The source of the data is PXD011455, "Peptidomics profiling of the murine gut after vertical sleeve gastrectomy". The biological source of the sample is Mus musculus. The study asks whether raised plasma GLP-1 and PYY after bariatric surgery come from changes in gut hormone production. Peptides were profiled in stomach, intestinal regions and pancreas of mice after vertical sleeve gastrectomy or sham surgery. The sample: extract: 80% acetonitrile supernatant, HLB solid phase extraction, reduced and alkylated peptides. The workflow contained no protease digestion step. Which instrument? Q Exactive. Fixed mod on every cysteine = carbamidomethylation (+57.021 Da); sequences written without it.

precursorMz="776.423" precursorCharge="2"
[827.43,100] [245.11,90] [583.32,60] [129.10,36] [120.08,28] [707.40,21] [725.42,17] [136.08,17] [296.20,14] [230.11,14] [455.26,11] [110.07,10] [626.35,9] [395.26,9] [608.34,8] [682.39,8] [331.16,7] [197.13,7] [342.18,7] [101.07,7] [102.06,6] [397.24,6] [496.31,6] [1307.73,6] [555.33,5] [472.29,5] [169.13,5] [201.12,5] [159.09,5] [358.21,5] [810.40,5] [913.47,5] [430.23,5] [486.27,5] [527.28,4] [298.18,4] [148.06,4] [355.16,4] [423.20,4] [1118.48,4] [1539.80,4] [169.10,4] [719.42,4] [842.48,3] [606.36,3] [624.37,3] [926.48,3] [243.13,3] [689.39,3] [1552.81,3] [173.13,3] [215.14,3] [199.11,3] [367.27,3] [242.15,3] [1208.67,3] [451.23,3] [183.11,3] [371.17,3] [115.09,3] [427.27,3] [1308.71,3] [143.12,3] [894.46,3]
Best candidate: TQTPVVVPPFLQPE
Confidence: 0.99
Mods: none
Calculated monoisotopic mass: 1550.8344 Da
Bond coverage: 7 of 13
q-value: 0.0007
Measured neutral mass: 1550.831 Da
Residues the ladder does not order: T1-Q2, P4-V5, P8-Q12
Ion assignments:
  148.06 y1
  245.11 y2
  827.43 y7
  230.11 b2
  331.16 b3
  527.28 b5
  626.35 b6
  725.42 b7
  1307.73 b12
  355.16 y3-H2O
  810.40 y7-NH3
  608.34 b6-H2O
  707.40 b7-H2O
  169.13 internal PV-CO
  197.13 internal PV
  199.11 internal TP
  242.15 internal LQ
  296.20 internal PVV
  298.18 internal TPV
  342.18 internal PPF
  358.21 internal PFL
  395.26 internal PVVV
  397.24 internal TPVV
  455.26 internal PPFL
  486.27 internal PFLQ
  583.32 internal PPFLQ
  101.07 imm. Q
  102.06 imm. E
  120.08 imm. F